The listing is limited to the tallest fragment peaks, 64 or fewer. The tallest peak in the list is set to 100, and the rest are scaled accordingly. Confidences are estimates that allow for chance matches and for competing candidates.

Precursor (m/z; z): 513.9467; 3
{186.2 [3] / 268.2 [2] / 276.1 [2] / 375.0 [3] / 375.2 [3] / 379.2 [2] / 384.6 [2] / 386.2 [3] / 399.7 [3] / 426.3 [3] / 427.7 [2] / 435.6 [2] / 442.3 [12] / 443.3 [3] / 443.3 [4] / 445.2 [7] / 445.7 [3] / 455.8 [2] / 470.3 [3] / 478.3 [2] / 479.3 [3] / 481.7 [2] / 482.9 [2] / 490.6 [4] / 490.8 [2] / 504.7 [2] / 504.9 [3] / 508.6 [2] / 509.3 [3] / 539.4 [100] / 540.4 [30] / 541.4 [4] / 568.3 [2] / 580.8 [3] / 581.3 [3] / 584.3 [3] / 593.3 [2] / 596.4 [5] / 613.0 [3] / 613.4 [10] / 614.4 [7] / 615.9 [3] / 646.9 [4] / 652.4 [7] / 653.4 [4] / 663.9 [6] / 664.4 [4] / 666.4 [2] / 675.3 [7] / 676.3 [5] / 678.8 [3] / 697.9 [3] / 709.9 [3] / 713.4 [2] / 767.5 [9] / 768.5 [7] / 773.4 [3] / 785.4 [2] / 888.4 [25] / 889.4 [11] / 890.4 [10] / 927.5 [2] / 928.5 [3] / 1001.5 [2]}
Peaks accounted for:
y5	539.4
y5+i	540.4
b8	888.4
y4	442.3
b8+i	889.4
b6	613.4
y7	767.5
y6	652.4
y12^2	663.9
b6-17	596.4
b4-17	426.3
a2	186.2
b7	773.4
y8	927.5
b9	1001.5
y13^2	713.4
Putative IDs:
1. NVKTAVC(+57.02)DIPPRGL (99%)
Modified residues: carbamidomethylation on C7
Elemental formula: C66H114N20O20S
Precursor mass error: -3.6 ppm
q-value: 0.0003
Precursor neutral mass: 1538.818 Da
Stretches of unproven order: K3-V6, P11-L14

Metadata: The biological source of the sample is Homo sapiens. Sample conditions: material: neural retina; clinical group: healthy (no visual impairment). Proteins were digested with chymotrypsin. MS used: timsTOF Pro 2. Fragment tolerance: 0.5 m/z.